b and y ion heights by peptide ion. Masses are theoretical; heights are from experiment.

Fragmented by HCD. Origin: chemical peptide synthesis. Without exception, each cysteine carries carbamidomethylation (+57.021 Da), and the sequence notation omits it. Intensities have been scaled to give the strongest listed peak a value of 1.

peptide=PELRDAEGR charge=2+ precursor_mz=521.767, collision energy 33
175.119 = 0.127 (y1)
227.103 = 0.110 (b2)
232.140 = 0.468 (y2)
340.187 = 0.015 (b3)
361.183 = 0.021 (y3)
408.720 = 1.000 (y7 2+)
432.220 = 0.179 (y4)
434.712 = 0.016 (b8 2+)
496.288 = 0.029 (b4)
547.247 = 0.088 (y5)
611.315 = 0.133 (b5)
811.394 = 0.283 (b7)
868.416 = 0.077 (b8)

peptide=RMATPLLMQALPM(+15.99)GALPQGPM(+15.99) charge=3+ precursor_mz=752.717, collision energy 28
166.053 = 0.203 (y1)
263.106 = 1.000 (y2)
320.127 = 0.182 (y3)
392.231 = 0.112 (b7 2+)
457.751 = 0.130 (b8 2+)
521.780 = 0.094 (b9 2+)
545.239 = 0.332 (y5)
557.299 = 0.378 (b10 2+)
670.370 = 0.079 (b6)
783.455 = 0.225 (b7)
914.495 = 0.101 (b8)
1030.470 = 0.318 (y10)
1042.554 = 0.065 (b9)
1113.591 = 0.144 (b10)
1226.675 = 0.276 (b11)

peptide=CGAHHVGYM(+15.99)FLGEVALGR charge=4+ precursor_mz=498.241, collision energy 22
173.116 = 0.012 (y3 2+)
175.119 = 0.018 (y1)
208.634 = 0.059 (y4 2+)
232.140 = 0.167 (y2)
258.169 = 0.077 (y5 2+)
343.806 = 0.048 (b9 3+)
345.224 = 0.334 (y3)
351.201 = 0.019 (y7 2+)
416.262 = 0.636 (y4)
430.523 = 0.057 (b11 3+)
441.687 = 0.020 (b8 2+)
449.530 = 0.084 (b12 3+)
492.545 = 0.053 (b13 3+)
515.205 = 0.447 (b9 2+)
515.330 = 0.241 (y5)
525.568 = 0.016 (b14 3+)
588.739 = 0.820 (b10 2+)
644.373 = 0.063 (y6)
645.281 = 0.329 (b11 2+)
673.792 = 0.322 (b12 2+)
701.394 = 0.522 (y7)
738.313 = 1.000 (b13 2+)
787.848 = 0.217 (b14 2+)
823.366 = 0.128 (b15 2+)

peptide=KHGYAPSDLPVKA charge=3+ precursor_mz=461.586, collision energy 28
207.639 = 0.228 (y4 2+)
218.150 = 0.434 (y2)
243.627 = 0.005 (b4 2+)
264.181 = 0.055 (y5 2+)
266.161 = 0.083 (b2)
279.145 = 0.130 (b5 2+)
317.218 = 0.062 (y3)
323.183 = 0.018 (b3)
327.672 = 0.262 (b6 2+)
371.188 = 0.115 (b7 2+)
413.737 = 0.499 (y8 2+)
414.271 = 1.000 (y4)
428.701 = 0.559 (b8 2+)
449.256 = 0.016 (y9 2+)
485.243 = 0.222 (b9 2+)
486.246 = 0.087 (b4)
527.355 = 0.204 (y5)
533.769 = 0.099 (b10 2+)
557.283 = 0.498 (b5)
583.304 = 0.048 (b11 2+)
642.382 = 0.176 (y6)
654.336 = 0.007 (b6)
729.414 = 0.238 (y7)
741.368 = 0.034 (b7)
826.467 = 0.138 (y8)
856.395 = 0.361 (b8)
969.479 = 0.093 (b9)

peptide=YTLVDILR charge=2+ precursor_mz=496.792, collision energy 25
175.119 = 0.031 (y1)
265.118 = 0.409 (b2)
288.203 = 0.028 (y2)
308.195 = 0.004 (y5 2+)
364.737 = 0.059 (y6 2+)
378.202 = 0.057 (b3)
401.287 = 0.081 (y3)
415.261 = 0.023 (y7 2+)
477.271 = 0.025 (b4)
516.314 = 0.398 (y4)
592.298 = 0.010 (b5)
615.382 = 0.534 (y5)
705.382 = 0.003 (b6)
728.466 = 1.000 (y6)
818.466 = 0.001 (b7)
829.514 = 0.245 (y7)

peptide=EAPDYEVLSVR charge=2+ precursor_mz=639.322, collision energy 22
175.119 = 0.011 (y1)
201.087 = 0.027 (b2)
274.187 = 0.010 (y2)
298.140 = 0.001 (b3)
361.219 = 0.062 (y3)
413.167 = 0.003 (b4)
433.243 = 0.001 (y7 2+)
474.303 = 0.061 (y4)
539.282 = 1.000 (y9 2+)
573.372 = 0.060 (y5)
574.801 = 0.019 (y10 2+)
576.230 = 0.008 (b5)
702.414 = 0.073 (y6)
705.273 = 0.005 (b6)
804.341 = 0.006 (b7)
865.478 = 0.034 (y7)
917.425 = 0.006 (b8)
980.505 = 0.026 (y8)
1004.457 = 0.001 (b9)
1077.557 = 0.082 (y9)

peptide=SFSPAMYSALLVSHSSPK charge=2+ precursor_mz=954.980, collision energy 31
147.113 = 0.069 (y1)
235.108 = 0.221 (b2)
244.166 = 0.220 (y2)
322.140 = 0.214 (b3)
490.230 = 0.113 (b5)
555.289 = 0.248 (y5)
621.270 = 0.094 (b6)
642.321 = 0.482 (y6)
710.369 = 0.084 (y13 2+)
741.389 = 0.442 (y7)
794.414 = 1.000 (y15 2+)
837.930 = 0.271 (y16 2+)
854.473 = 0.425 (y8)
967.557 = 0.446 (y9)
1038.594 = 0.448 (y10)
1125.626 = 0.984 (y11)
1267.639 = 0.073 (b12)
1288.690 = 0.785 (y12)
1419.730 = 0.240 (y13)
1587.820 = 0.127 (y15)

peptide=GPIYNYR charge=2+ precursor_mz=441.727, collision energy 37
155.081 = 0.841 (b2)
175.119 = 0.248 (y1)
268.166 = 0.035 (b3)
338.182 = 0.103 (y2)
413.216 = 0.003 (y6 2+)
452.225 = 0.217 (y3)
615.289 = 1.000 (y4)
728.373 = 0.531 (y5)
825.425 = 0.003 (y6)

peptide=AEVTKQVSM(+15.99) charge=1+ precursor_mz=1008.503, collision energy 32
166.053 = 0.099 (y1)
201.087 = 0.274 (b2)
253.085 = 0.149 (y2)
300.155 = 0.277 (b3)
401.203 = 0.488 (b4)
480.212 = 0.144 (y4)
529.298 = 0.223 (b5)
608.307 = 0.163 (y5)
657.357 = 1.000 (b6)
709.355 = 0.122 (y6)
756.425 = 0.750 (b7)
843.457 = 0.160 (b8)